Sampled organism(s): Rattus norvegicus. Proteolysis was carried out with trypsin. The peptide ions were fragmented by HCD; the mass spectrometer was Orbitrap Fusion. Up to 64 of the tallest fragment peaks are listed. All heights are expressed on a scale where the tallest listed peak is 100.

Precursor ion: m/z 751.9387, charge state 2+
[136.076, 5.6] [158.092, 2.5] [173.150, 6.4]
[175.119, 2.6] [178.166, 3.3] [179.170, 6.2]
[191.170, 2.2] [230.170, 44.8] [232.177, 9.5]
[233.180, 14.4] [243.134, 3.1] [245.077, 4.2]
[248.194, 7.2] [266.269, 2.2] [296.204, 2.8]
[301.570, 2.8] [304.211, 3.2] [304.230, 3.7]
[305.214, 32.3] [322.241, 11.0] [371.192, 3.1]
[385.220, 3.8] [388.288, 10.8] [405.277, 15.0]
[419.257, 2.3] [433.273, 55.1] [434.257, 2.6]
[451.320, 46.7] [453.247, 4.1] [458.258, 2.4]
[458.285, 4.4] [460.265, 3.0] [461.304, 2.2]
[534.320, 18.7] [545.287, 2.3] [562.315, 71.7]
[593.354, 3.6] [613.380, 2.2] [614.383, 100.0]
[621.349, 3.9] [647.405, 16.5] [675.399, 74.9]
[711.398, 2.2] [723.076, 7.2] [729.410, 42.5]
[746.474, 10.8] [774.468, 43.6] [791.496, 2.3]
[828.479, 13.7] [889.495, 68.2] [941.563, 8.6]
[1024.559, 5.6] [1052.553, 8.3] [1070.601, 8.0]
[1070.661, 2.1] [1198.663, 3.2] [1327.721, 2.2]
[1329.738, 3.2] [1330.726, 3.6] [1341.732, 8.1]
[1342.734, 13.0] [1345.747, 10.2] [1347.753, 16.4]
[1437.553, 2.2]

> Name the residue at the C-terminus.
It is lysine (K).

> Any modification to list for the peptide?
Yes, as follows: a TMTpro tag on the N-terminus and a TMTpro tag on K7.

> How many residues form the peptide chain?
Number of residues: 7.

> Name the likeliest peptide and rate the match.
[TMTpro]-QELVDYK[TMTpro]
Conf.: 0.99

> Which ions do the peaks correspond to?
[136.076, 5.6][immonium Y] [158.092, 2.5][?] [173.150, 6.4][?]
[175.119, 2.6][?] [178.166, 3.3][?] [179.170, 6.2][?]
[191.170, 2.2][?] [230.170, 44.8][?] [232.177, 9.5][?]
[233.180, 14.4][?] [243.134, 3.1][EL internal] [245.077, 4.2][?]
[248.194, 7.2][?] [266.269, 2.2][?] [296.204, 2.8][?]
[301.570, 2.8][?] [304.211, 3.2][?] [304.230, 3.7][?]
[305.214, 32.3][tag ion] [322.241, 11.0][?] [371.192, 3.1][?]
[385.220, 3.8][?] [388.288, 10.8][?] [405.277, 15.0][a1]
[419.257, 2.3][?] [433.273, 55.1][b1] [434.257, 2.6][?]
[451.320, 46.7][y1] [453.247, 4.1][?] [458.258, 2.4][?]
[458.285, 4.4][?] [460.265, 3.0][?] [461.304, 2.2][?]
[534.320, 18.7][a2] [545.287, 2.3][b2-17] [562.315, 71.7][b2]
[593.354, 3.6][?] [613.380, 2.2][?] [614.383, 100.0][y2]
[621.349, 3.9][?] [647.405, 16.5][a3] [675.399, 74.9][b3]
[711.398, 2.2][y3-18] [723.076, 7.2][?] [729.410, 42.5][y3]
[746.474, 10.8][a4] [774.468, 43.6][b4] [791.496, 2.3][?]
[828.479, 13.7][y4] [889.495, 68.2][b5] [941.563, 8.6][y5]
[1024.559, 5.6][a6] [1052.553, 8.3][b6] [1070.601, 8.0][y6]
[1070.661, 2.1][?] [1198.663, 3.2][?] [1327.721, 2.2][?]
[1329.738, 3.2][?] [1330.726, 3.6][?] [1341.732, 8.1][?]
[1342.734, 13.0][?] [1345.747, 10.2][?] [1347.753, 16.4][?]
[1437.553, 2.2][?]

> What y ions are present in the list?
y1, y2, y3, y4, y5 and y6.